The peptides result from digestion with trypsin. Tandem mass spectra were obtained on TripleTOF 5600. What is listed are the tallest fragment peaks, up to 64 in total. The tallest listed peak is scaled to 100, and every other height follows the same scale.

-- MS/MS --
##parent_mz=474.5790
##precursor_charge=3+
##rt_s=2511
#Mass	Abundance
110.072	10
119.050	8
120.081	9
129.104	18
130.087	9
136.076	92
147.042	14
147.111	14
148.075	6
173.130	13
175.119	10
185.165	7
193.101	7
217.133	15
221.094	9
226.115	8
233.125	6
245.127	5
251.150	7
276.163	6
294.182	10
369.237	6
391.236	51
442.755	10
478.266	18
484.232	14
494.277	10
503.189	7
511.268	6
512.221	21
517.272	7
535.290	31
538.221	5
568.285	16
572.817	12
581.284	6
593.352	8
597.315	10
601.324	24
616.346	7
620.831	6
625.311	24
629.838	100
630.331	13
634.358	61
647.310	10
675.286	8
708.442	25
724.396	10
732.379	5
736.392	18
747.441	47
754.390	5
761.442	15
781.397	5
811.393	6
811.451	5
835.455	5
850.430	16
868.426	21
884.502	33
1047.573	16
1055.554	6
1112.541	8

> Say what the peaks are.
147.111 (y1); 294.182 (y2); 391.236 (y3); 478.266 (y4); 535.290 (y5); 634.358 (y6); 747.441 (y7); 884.502 (y8); 442.755 (y8(2+)); 1047.573 (y9); 572.817 (y10(2+)); 601.324 (y11(2+)); 629.838 (y12(2+)); 221.094 (b2); 538.221 (b5); 675.286 (b6); 129.104 (y1-18); 130.087 (y1-17); 517.272 (y5-18); 616.346 (y6-18); 620.831 (y12-18(2+)); 217.133 (int(PF-28)); 245.127 (int(PF)); 251.150 (int(HI)); 511.268 (int(PYHI)); 110.072 (imm H); 120.081 (imm F); 136.076 (imm Y)

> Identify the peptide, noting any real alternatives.
YGGPYHIVGSPFK
Confidence in the match: confident, 99%
Alternative assignments: none found

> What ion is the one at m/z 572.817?
m/z: 572.817 | Ion: y10(2+) | Description: the last 10 residues (PYHIVGSPFK), charge 2+

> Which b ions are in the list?
b2, b5 and b6.

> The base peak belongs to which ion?
The peak at m/z 629.838 is y12(2+): the last 12 residues (GGPYHIVGSPFK), charge 2+.

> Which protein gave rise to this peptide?
Filamin A, alpha (actin binding protein 280) (A0A8C1QJH5), residues 2426 to 2438 (shared; other genes: 27).